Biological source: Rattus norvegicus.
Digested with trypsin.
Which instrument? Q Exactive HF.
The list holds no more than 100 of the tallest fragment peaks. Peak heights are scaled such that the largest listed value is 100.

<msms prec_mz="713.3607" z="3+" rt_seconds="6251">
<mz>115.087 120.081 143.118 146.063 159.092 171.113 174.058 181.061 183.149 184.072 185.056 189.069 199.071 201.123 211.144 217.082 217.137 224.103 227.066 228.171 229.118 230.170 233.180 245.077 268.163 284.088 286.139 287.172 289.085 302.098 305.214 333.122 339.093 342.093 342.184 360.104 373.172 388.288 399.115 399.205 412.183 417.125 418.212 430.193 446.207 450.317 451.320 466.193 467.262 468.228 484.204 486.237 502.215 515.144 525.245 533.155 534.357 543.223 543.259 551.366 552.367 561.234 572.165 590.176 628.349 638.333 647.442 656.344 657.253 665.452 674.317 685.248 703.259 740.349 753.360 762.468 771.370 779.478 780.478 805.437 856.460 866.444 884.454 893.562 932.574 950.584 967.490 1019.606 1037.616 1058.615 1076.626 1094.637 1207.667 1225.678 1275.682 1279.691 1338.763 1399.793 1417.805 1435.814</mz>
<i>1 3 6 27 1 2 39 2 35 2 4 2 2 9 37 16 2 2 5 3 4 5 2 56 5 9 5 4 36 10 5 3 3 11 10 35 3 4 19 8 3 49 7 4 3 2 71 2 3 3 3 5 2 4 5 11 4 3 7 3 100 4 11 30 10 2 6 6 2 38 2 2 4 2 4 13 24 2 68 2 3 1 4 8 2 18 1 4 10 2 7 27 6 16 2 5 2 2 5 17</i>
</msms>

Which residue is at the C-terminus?
K (lysine).

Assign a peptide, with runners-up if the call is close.
(ac)-MDEDGLPLMGSGIDLTK(tmtpro) (0.99)

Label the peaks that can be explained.
552.367 y2, 451.320 y1, 780.478 y4, 245.077 DE internal, 417.125 DEDG internal, 174.058 b1, 665.452 y3, 211.144 LP internal, 289.085 b2, 183.149 LP-CO internal, 360.104 DED internal, 590.176 b5, 146.063 a1, 1094.637 y8, 950.584 y6, 1435.814 y11, 1225.678 y9, 217.082 DE-CO internal, 762.468 y4-H2O, 533.155 b4, 342.093 DED-H2O internal, 572.165 b5-H2O, 302.098 EDG internal, 342.184 PLM internal, 1037.616 y7, 284.088 EDG-H2O internal, 201.123 ID-CO internal, 399.205 PLMG internal, 893.562 y5, 1076.626 y8-H2O, 543.259 PLMGSG internal, 143.118 GL-CO internal, 647.442 y3-H2O, 1207.667 y9-H2O, 1417.805 y11-H2O, 305.214 intact tag, 268.163 GLP internal, 286.139 DGL internal, 486.237 PLMGS internal, 227.066 DE-H2O internal, 515.144 b4-H2O, 703.259 b6, 229.118 ID internal, 1019.606 y7-H2O, 534.357 y2-H2O, 333.122 MGSG internal, 373.172 SGID internal, 932.574 y6-H2O, 171.113 GL internal, 685.248 b6-H2O, 1338.763 y10, 189.069 MG internal

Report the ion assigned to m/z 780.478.
m/z 780.478 is assigned as y4, that is, the last 4 residues (DLTK), charge 1+.

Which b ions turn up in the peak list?
b1, b2, b4, b5 and b6.

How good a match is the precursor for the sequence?
The theoretical m/z is 713.3609, which gives an error of -0.2 ppm.

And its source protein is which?
WASH complex subunit 3 (Washc3, D3ZKX1), residues 1 to 17; number of other genes with the same peptide: 1.